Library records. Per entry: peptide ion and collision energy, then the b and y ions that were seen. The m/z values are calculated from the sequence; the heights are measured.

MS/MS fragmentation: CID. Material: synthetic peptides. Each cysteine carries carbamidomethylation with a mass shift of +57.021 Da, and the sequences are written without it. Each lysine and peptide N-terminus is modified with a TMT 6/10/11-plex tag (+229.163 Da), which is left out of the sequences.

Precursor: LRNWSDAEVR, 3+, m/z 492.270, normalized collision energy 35
* 175.119=50 <y1>
* 250.181=30 <b2 2+>
* 274.187=370 <y2>
* 307.203=40 <b3 2+>
* 343.254=10 <b1>
* 400.242=10 <b4 2+>
* 403.230=20 <y3>
* 431.706=40 <y7 2+>
* 443.758=30 <b5 2+>
* 474.267=170 <y4>
* 501.272=220 <b6 2+>
* 536.790=120 <b7 2+>
* 589.294=50 <y5>
* 601.312=999 <b8 2+>
* 613.398=30 <b3>
* 650.846=100 <b9 2+>
* 676.326=40 <y6>
* 862.405=10 <y7>

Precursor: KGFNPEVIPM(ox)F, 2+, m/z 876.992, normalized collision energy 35
* 313.122=30 <y2>
* 410.174=440 <y3>
* 501.810=10 <b5 2+>
* 523.258=80 <y4>
* 566.332=190 <b6 2+>
* 587.428=20 <b1>
* 615.866=410 <b7 2+>
* 622.327=20 <y5>
* 644.450=10 <b2>
* 672.408=689 <b8 2+>
* 720.934=60 <b9 2+>
* 751.370=10 <y6>
* 791.518=30 <b3>
* 794.452=170 <b10 2+>
* 848.422=190 <y7>
* 905.561=90 <b4>
* 1131.656=50 <b6>
* 1230.725=210 <b7>
* 1343.809=999 <b8>

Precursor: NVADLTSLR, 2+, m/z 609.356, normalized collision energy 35
* 175.119=20 <y1>
* 288.203=20 <y2>
* 344.213=130 <b1>
* 375.235=20 <y3>
* 443.282=110 <b2>
* 476.283=30 <y4>
* 514.319=80 <b3>
* 589.367=969 <y5>
* 629.346=999 <b4>
* 704.394=50 <y6>
* 742.430=100 <b5>
* 775.431=150 <y7>
* 843.477=100 <b6>
* 874.499=100 <y8>
* 930.509=80 <b7>
* 1043.593=50 <b8>

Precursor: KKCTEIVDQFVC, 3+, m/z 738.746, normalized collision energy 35
* 278.117=55 <y2>
* 425.185=11 <y3>
* 553.244=22 <y4>
* 668.271=44 <y5>
* 724.449=33 <b6 2+>
* 773.983=100 <b7 2+>
* 831.497=278 <b8 2+>
* 895.526=555 <b9 2+>
* 969.060=533 <b10 2+>
* 1009.466=11 <y8>
* 1018.594=999 <b11 2+>

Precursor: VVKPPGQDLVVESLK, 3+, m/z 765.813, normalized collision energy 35
* 329.239=100 <b1>
* 376.276=200 <y1>
* 393.286=140 <b3 2+>
* 428.307=80 <b2>
* 441.812=20 <b4 2+>
* 489.360=100 <y2>
* 490.339=20 <b5 2+>
* 518.850=40 <b6 2+>
* 576.392=330 <y3>
* 582.879=110 <b7 2+>
* 630.374=20 <y9 2+>
* 640.392=999 <b8 2+>
* 696.934=470 <b9 2+>
* 705.434=330 <y4>
* 707.411=70 <y11 2+>
* 746.469=370 <b10 2+>
* 755.938=90 <y12 2+>
* 785.565=250 <b3>
* 796.003=300 <b11 2+>
* 804.503=509 <y5>
* 860.524=250 <b12 2+>
* 903.571=290 <y6>
* 934.567=150 <y13 2+>
* 960.582=20 <b14 2+>
* 984.101=200 <y14 2+>
* 1016.655=300 <y7>
* 1036.692=10 <b6>
* 1131.682=60 <y8>
* 1164.750=10 <b7>
* 1259.741=10 <y9>
* 1279.777=20 <b8>
* 1316.762=20 <y10>
* 1392.861=10 <b9>
* 1413.815=30 <y11>
* 1491.930=10 <b10>
* 1510.868=120 <y12>

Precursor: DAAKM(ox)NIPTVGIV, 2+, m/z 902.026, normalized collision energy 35
* 345.197=69 <b1>
* 416.234=14 <b2>
* 487.271=14 <b3>
* 553.307=83 <b6 2+>
* 585.361=250 <y6>
* 609.849=541 <b7 2+>
* 658.376=42 <b8 2+>
* 694.413=14 <y11 2+>
* 698.445=28 <y7>
* 708.900=180 <b9 2+>
* 758.434=541 <b10 2+>
* 786.945=777 <b11 2+>
* 812.488=28 <y8>
* 843.487=999 <b12 2+>
* 844.529=97 <b4>
* 991.565=14 <b5>
* 1105.608=69 <b6>
* 1218.692=597 <b7>
* 1316.781=14 <y10>
* 1458.855=42 <y12>

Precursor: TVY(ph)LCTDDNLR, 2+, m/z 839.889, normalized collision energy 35
* 288.203=40 <y2>
* 331.218=100 <b1>
* 367.177=30 <y6 2+>
* 402.246=889 <y3>
* 430.286=100 <b2>
* 503.735=10 <y8 2+>
* 517.273=999 <y4>
* 625.250=20 <y9 2+>
* 632.300=150 <y5>
* 673.316=110 <b3>
* 674.784=70 <y10 2+>
* 733.348=190 <y6>
* 786.400=340 <b4>
* 893.378=220 <y7>
* 946.431=110 <b5>
* 1006.462=200 <y8>
* 1047.478=50 <b6>
* 1162.505=639 <b7>
* 1249.492=220 <y9>
* 1277.532=559 <b8>
* 1348.560=200 <y10>
* 1391.575=80 <b9>
* 1504.659=150 <b10>

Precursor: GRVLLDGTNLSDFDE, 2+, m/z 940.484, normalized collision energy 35
* 443.293=60 <b2>
* 525.183=20 <y4>
* 542.361=20 <b3>
* 578.338=50 <b9 2+>
* 612.215=20 <y5>
* 634.880=50 <b10 2+>
* 655.445=40 <b4>
* 678.396=40 <b11 2+>
* 725.299=30 <y6>
* 735.909=529 <b12 2+>
* 768.529=150 <b5>
* 809.444=80 <b13 2+>
* 839.342=20 <y7>
* 866.957=480 <b14 2+>
* 883.556=999 <b6>
* 997.411=120 <y9>
* 1041.625=10 <b8>
* 1112.438=20 <y10>
* 1155.668=30 <b9>
* 1225.522=10 <y11>
* 1268.752=30 <b10>
* 1355.784=10 <b11>

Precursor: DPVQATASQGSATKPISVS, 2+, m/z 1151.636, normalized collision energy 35
* 345.197=100 <b1>
* 442.250=20 <b2>
* 502.287=40 <y5>
* 541.318=90 <b3>
* 669.377=190 <b4>
* 740.414=150 <b5>
* 841.462=140 <b6>
* 859.545=100 <y6>
* 900.996=999 <b14 2+>
* 912.499=140 <b7>
* 949.523=60 <b15 2+>
* 960.593=130 <y7>
* 999.531=90 <b8>
* 1006.065=310 <b16 2+>
* 1031.630=100 <y8>
* 1049.581=290 <b17 2+>
* 1099.115=350 <b18 2+>
* 1118.662=50 <y9>
* 1127.589=60 <b9>
* 1175.683=170 <y10>
* 1184.611=50 <b10>
* 1271.643=80 <b11>
* 1303.742=60 <y11>
* 1342.680=90 <b12>
* 1390.774=160 <y12>
* 1443.728=100 <b13>
* 1461.811=140 <y13>
* 1562.859=110 <y14>
* 1633.896=90 <y15>
* 1761.954=40 <y16>
* 1800.986=90 <b14>
* 1958.076=150 <y18>

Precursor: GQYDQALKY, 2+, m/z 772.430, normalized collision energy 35
* 287.192=40 <b1>
* 415.250=110 <b2>
* 539.339=210 <y2>
* 578.314=70 <b3>
* 652.423=150 <y3>
* 681.893=999 <b8 2+>
* 693.341=989 <b4>
* 723.460=120 <y4>
* 821.399=130 <b5>
* 851.519=559 <y5>
* 892.436=180 <b6>
* 966.546=120 <y6>
* 1005.520=180 <b7>
* 1129.609=110 <y7>
* 1257.668=30 <y8>